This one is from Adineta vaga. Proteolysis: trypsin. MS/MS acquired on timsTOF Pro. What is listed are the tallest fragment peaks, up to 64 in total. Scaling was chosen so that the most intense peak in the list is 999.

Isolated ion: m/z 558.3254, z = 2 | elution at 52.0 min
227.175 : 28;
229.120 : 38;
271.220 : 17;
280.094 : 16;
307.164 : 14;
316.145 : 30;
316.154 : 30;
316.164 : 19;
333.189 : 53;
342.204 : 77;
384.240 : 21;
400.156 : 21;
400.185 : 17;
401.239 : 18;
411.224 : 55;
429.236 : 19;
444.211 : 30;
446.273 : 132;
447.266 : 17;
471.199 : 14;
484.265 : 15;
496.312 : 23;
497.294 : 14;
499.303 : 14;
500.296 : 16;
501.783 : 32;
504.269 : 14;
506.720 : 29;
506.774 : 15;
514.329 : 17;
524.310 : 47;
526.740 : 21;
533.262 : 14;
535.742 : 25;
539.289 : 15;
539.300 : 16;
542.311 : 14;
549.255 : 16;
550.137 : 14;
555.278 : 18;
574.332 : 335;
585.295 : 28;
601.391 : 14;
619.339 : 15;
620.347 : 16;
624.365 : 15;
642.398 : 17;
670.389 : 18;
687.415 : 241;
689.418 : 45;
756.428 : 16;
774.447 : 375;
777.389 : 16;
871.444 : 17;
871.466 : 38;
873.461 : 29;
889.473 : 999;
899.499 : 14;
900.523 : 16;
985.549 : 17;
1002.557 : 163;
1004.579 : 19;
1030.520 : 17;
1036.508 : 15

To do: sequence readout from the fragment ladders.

The neutral mass of the precursor (m/z 558.3254, 2+) is 1114.636 Da.

Reading from the C-terminal end, the y series starts at water plus a proton (19.018):
y 333.189: +314.171 = a gap that may be K + W (this step gives no order)
y 446.273: +113.084 = L/I
y 574.332: +128.059 = Q
y 687.415: +113.083 = L/I
y 774.447: +87.032 = S
y 889.473: +115.026 = D
y 1002.557: +113.084 = L/I
End of the y ladder to MH+: 113.09 = L/I

b ions, from the N-terminus, starting at a proton (1.007):
b2 227.175: +226.168 = possibly L/I + L/I
b3 342.204: +115.029 = D
b4 429.236: +87.032 = S
b5 542.311: +113.075 = L/I

From these steps alone: LLDSLQL[314.171]. L stands for leucine or isoleucine, which have the same mass.

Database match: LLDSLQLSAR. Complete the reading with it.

314.171: SAR, 314.170 by calculation
The peptide's calculated mass is 1114.635 Da.

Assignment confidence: very strong, 99%
Fragment matches: 333.189 = y3+, 446.273 = y4+, 574.332 = y5+, 687.415 = y6+, 774.447 = y7+, 889.473 = y8+, 1002.557 = y9+, 501.783 = y9++, 227.175 = b2+, 342.204 = b3+, 429.236 = b4+, 542.311 = b5+, 316.164 = y3-NH3+, 756.428 = y7-H2O+, 871.466 = y8-H2O+, 411.224 = b4-H2O+, 524.310 = b5-H2O+, 401.239 = a4+, 229.120 = int. LD, 444.211 = int. DSLQ